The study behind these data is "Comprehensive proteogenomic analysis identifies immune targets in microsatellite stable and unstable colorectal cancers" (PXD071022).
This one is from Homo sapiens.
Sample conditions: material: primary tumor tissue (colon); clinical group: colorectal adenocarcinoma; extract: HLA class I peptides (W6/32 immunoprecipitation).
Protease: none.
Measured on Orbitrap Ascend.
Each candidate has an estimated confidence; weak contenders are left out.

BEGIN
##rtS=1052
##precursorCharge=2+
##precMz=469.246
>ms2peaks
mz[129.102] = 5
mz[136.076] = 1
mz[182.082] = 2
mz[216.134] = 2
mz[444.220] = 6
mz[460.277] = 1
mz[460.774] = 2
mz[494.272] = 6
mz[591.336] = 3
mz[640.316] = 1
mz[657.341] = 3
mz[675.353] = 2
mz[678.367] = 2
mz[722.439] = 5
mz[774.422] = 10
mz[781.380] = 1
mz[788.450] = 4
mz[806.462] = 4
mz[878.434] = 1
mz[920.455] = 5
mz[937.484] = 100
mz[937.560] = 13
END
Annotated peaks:
imm Y 136.08
y1 182.08
b4 444.22
y4 494.27
b6-17 640.32
b6 657.34
y7 781.38
precursor 937.48
First choice: RATDGRVY
ID confidence: 90%
Modified residues: none; Explained intensity: 67%; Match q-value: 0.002; Measured neutral mass: 936.477 Da